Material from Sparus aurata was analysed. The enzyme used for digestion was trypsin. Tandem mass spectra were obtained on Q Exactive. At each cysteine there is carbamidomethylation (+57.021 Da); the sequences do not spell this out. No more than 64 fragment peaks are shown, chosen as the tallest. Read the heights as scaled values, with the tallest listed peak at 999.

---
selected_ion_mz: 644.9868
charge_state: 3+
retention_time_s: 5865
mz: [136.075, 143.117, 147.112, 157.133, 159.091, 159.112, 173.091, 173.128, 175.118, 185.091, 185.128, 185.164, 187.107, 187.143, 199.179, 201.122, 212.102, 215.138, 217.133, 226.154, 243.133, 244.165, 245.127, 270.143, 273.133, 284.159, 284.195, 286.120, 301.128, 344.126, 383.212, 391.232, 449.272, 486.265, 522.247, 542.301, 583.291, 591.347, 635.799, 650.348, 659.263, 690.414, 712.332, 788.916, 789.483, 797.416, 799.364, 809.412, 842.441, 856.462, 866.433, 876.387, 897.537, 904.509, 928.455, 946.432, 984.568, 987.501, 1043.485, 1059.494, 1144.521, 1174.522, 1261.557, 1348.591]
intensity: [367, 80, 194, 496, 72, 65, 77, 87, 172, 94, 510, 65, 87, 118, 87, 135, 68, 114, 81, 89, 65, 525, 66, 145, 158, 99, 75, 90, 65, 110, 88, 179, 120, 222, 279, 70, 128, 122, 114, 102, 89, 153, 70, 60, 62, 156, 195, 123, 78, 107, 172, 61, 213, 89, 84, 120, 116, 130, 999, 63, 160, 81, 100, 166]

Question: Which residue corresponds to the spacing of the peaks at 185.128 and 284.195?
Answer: The difference is 99.067, which corresponds to valine (V), residue mass 99.068.

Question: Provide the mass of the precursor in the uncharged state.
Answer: The neutral mass is 1931.939 Da, from (m/z − 1.00728) × 3.

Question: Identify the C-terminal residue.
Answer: R = arginine.

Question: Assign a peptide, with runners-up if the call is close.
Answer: ALVSTISSMPFSEAEAHR (confidence 0.99)

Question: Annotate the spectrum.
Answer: {"a2+": 157.13, "y1+": 175.12, "b2+": 185.13, "b3+": 284.20, "y3+": 383.21, "y9++": 522.25, "y5+": 583.29, "y6+": 712.33, "y7+": 799.36, "y8+": 946.43, "y9+": 1043.49, "y10+": 1174.52, "y11+": 1261.56, "y12+": 1348.59}
Probably co-isolated: ERVTPPEGYDVVTVFPK, charge 3, m/z 645.01; its peaks: y1+ 147.11, y2+ 244.17, y3+ 391.23, b4+ 486.27, y5+ 591.35, y6+ 690.41, y7+ 789.48, b7+ 809.41, b8+ 866.43, y8+ 904.51, b10+ 1144.52